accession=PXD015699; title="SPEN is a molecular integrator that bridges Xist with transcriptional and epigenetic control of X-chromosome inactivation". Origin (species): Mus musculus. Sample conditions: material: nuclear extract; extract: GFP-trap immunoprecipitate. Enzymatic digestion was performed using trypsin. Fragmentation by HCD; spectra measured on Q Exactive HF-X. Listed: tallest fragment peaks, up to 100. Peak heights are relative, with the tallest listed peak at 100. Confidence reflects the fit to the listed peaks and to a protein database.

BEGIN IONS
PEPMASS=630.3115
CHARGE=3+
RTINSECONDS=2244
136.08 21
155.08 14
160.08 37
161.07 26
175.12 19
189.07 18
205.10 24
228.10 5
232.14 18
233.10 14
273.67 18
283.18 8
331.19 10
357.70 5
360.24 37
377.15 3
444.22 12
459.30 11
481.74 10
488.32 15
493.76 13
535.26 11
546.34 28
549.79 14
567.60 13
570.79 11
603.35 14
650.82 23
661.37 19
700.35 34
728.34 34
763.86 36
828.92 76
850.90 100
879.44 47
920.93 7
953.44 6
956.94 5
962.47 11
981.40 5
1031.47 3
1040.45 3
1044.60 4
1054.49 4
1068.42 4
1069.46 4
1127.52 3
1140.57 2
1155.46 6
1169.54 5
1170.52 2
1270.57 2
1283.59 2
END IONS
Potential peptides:
- MTGSLVSDRSHDDIVTR - firm, 99%
Modified residues: none | Share of listed intensity explained: 33% | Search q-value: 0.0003 | Neutral mass: 1887.913 Da
Fragment ions: 175.12 [y_1], 205.10 [a_2], 233.10 [b_2], 377.15 [b_4], 488.32 [y_4], 549.79 [y_9++], 603.35 [y_5], 650.82 [y_11++], 700.35 [y_12++], 828.92 [y_15++], 879.44 [y_16++], 1283.59 [y_11-NH3]